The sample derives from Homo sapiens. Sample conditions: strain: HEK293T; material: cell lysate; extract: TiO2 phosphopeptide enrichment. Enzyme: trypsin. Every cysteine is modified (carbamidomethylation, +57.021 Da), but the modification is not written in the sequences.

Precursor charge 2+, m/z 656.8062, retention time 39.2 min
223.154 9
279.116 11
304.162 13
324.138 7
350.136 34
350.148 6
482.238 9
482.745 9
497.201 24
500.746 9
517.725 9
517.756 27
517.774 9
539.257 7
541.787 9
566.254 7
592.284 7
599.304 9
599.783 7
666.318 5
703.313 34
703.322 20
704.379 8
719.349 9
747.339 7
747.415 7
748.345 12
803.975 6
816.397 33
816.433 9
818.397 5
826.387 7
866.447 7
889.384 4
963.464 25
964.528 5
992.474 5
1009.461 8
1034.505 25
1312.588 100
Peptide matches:
1) DYAFIHFDER, probability 99%
Modifications: none
Formula: C61H81N15O18
Monoisotopic mass: 1311.5884 Da
Mass error: +7.2 ppm
Matched intensity: 63%
From protein: Heterogeneous nuclear ribonucleoprotein Q (SYNCRIP, O60506)
Protein's organism: Homo sapiens
Measured neutral mass: 1311.598 Da
Order not shown by the fragments: D1-Y2, F7-D8, E9-R10
Ions assigned: 304.162: y2, 350.136: b3, 482.238: y7^2, 497.201: b4, 517.756: y8^2, 566.254: y4, 592.284: b5-H2O, 703.313: y5, 719.349: a6, 747.339: b6, 816.397: y6, 963.464: y7, 1034.505: y8, 1312.588: prec